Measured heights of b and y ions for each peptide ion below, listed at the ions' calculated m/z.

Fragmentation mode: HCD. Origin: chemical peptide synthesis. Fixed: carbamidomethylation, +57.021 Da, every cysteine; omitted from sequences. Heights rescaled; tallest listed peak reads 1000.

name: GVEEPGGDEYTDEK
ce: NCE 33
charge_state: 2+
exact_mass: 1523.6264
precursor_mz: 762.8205
mass_to_charge: [1368.544, 1239.501, 1110.459, 1013.406, 956.384, 899.363, 784.336, 655.293, 555.733, 492.230, 415.182, 391.182, 286.140, 276.155, 157.097, 147.113]
y: [36, 30, 1000, 257, 73, 29, 99, 119, 383, 102, 416, 65, 583, 329, 546, 232]
ion: ["y12", "y11", "y10", "y9", "y8", "y7", "y6", "y5", "y10 2+", "y4", "b4", "y3", "b3", "y2", "b2", "y1"]

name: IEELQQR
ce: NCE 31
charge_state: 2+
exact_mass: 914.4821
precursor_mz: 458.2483
mass_to_charge: [802.405, 741.378, 673.363, 544.320, 485.261, 431.236, 372.177, 303.178, 272.664, 243.134, 175.119]
y: [714, 2, 1000, 292, 1, 147, 86, 94, 11, 486, 178]
ion: ["y6", "b6", "y5", "y4", "b4", "y3", "b3", "y2", "y4 2+", "b2", "y1"]

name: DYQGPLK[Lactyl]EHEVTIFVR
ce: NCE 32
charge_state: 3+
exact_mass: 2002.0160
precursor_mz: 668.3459
mass_to_charge: [1539.853, 1442.800, 1329.716, 1129.600, 1000.557, 874.430, 865.425, 863.499, 862.970, 798.941, 770.430, 734.456, 721.904, 674.314, 665.362, 635.388, 565.304, 561.230, 534.340, 500.782, 464.178, 421.256, 407.156, 279.098, 274.187, 267.674, 175.119]
y: [4, 8, 69, 237, 240, 10, 6, 272, 23, 1000, 537, 187, 67, 10, 329, 170, 67, 3, 60, 87, 108, 142, 82, 343, 39, 1, 218]
ion: ["y12", "y11", "y10", "y9", "y8", "b7", "b14 2+", "y7", "y14 2+", "y13 2+", "y12 2+", "y6", "y11 2+", "b6", "y10 2+", "y5", "y9 2+", "b5", "y4", "y8 2+", "b4", "y3", "b3", "b2", "y2", "y4 2+", "y1"]

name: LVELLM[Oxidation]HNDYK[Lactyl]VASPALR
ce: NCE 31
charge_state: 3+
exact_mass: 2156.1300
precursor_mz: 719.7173
mass_to_charge: [1444.714, 1305.680, 1244.598, 1191.637, 1081.535, 972.996, 913.547, 908.475, 852.465, 851.429, 795.391, 772.395, 722.861, 721.873, 713.430, 614.362, 596.322, 568.370, 543.325, 541.271, 538.809, 457.277, 456.293, 359.240, 342.202, 288.203, 272.166, 228.650, 213.160, 175.119]
y: [13, 92, 192, 29, 56, 183, 89, 129, 65, 18, 165, 32, 88, 92, 472, 1000, 30, 75, 491, 207, 53, 64, 382, 35, 145, 55, 470, 28, 459, 699]
ion: ["b11", "y11", "b10", "y10", "b9", "y16 2+", "y8", "y15 2+", "b7", "b14 2+", "y13 2+", "b12 2+", "b11 2+", "y12 2+", "y7", "y6", "y10 2+", "b5", "y5", "b9 2+", "y9 2+", "y8 2+", "y4", "y3", "b3", "y2", "y5 2+", "y4 2+", "b2", "y1"]

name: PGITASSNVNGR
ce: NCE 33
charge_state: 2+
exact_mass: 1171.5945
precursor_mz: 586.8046
mass_to_charge: [1075.549, 1018.528, 905.444, 804.396, 733.359, 728.357, 646.327, 559.295, 527.282, 509.767, 453.225, 445.252, 440.250, 402.702, 369.213, 346.183, 268.166, 232.140, 175.119, 155.081]
y: [397, 155, 1000, 558, 598, 5, 190, 81, 6, 4, 9, 34, 60, 5, 69, 51, 259, 19, 60, 645]
ion: ["y11", "y10", "y9", "y8", "y7", "b8", "y6", "y5", "b6", "y10 2+", "y9 2+", "y4", "b5", "y8 2+", "b4", "y3", "b3", "y2", "y1", "b2"]

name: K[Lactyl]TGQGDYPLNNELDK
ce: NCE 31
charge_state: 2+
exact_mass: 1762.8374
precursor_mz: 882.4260
mass_to_charge: [1563.729, 1462.681, 1389.628, 1277.601, 1260.585, 1220.579, 1105.552, 1032.500, 942.489, 845.436, 822.363, 809.373, 732.352, 659.299, 618.309, 504.266, 487.251, 375.224, 359.193, 302.171, 262.140, 147.113]
y: [73, 208, 37, 311, 10, 118, 360, 16, 1000, 91, 160, 10, 198, 155, 196, 122, 195, 142, 207, 315, 266, 192]
ion: ["y14", "y13", "b12", "y11", "b11", "y10", "y9", "b9", "y8", "y7", "b7", "b14 2+", "y6", "b6", "y5", "y4", "b4", "y3", "b3", "b2", "y2", "y1"]

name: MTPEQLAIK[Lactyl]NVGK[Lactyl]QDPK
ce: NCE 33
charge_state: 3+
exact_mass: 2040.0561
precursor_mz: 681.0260
mass_to_charge: [1454.821, 1341.737, 1270.700, 1198.614, 1157.616, 1084.571, 957.500, 904.991, 884.455, 856.465, 843.457, 771.371, 744.389, 700.333, 687.367, 671.372, 649.345, 587.249, 579.312, 487.251, 479.254, 422.232, 372.698, 359.193, 244.166, 244.129, 233.095, 147.113]
y: [14, 44, 79, 16, 166, 21, 455, 13, 102, 33, 198, 124, 1000, 98, 81, 27, 13, 69, 43, 116, 13, 18, 14, 98, 843, 60, 171, 169]
ion: ["y12", "y11", "y10", "b10", "y9", "b9", "y8", "y15 2+", "b8", "y14 2+", "y7", "b7", "y6", "b6", "y5", "y11 2+", "b11 2+", "b5", "y9 2+", "y4", "y8 2+", "y7 2+", "y6 2+", "y3", "y2", "y4 2+", "b2", "y1"]

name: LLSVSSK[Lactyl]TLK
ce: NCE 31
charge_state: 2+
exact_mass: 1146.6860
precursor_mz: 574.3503
mass_to_charge: [1034.609, 921.525, 834.493, 735.425, 648.393, 587.340, 561.361, 413.276, 368.216, 361.245, 314.207, 260.197, 227.175, 147.113]
y: [141, 1000, 188, 556, 81, 83, 122, 16, 11, 49, 106, 182, 490, 734]
ion: ["y9", "y8", "y7", "y6", "y5", "b6", "y4", "b4", "y6 2+", "y3", "b3", "y2", "b2", "y1"]

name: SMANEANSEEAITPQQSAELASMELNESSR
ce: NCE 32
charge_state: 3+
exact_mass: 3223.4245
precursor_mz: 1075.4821
mass_to_charge: [1859.808, 1788.771, 1651.759, 1523.701, 1445.621, 1436.669, 1365.631, 1348.568, 1247.521, 1236.589, 1134.437, 1123.505, 1063.400, 1052.468, 989.463, 965.436, 938.939, 934.357, 834.395, 762.354, 718.282, 705.353, 683.319, 604.240, 592.269, 562.256, 533.202, 478.226, 353.180, 349.183, 290.117, 262.151, 219.080, 175.119]
y: [35, 14, 70, 177, 89, 370, 46, 101, 105, 629, 54, 683, 106, 1000, 917, 387, 98, 194, 953, 70, 40, 663, 86, 40, 659, 22, 87, 439, 78, 190, 80, 296, 115, 842]
ion: ["b18", "b17", "y15", "y14", "b14", "y13", "y12", "b13", "b12", "y11", "b11", "y10", "b10", "y9", "y18 2+", "y8", "y17 2+", "b9", "y7", "y14 2+", "b7", "y6", "y12 2+", "b6", "y5", "y10 2+", "b5", "y4", "y6 2+", "y3", "b3", "y2", "b2", "y1"]

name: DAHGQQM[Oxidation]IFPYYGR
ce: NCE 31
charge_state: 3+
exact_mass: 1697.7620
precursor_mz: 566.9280
mass_to_charge: [915.472, 897.388, 802.388, 784.304, 655.320, 637.269, 558.267, 509.210, 401.698, 395.204, 392.656, 381.152, 328.164, 324.130, 319.138, 232.140, 187.071, 175.119]
y: [82, 119, 299, 423, 1000, 95, 297, 16, 71, 146, 474, 28, 140, 26, 52, 168, 340, 358]
ion: ["y7", "b8", "y6", "b7", "y5", "b6", "y4", "b5", "y6 2+", "y3", "b7 2+", "b4", "y5 2+", "b3", "b6 2+", "y2", "b2", "y1"]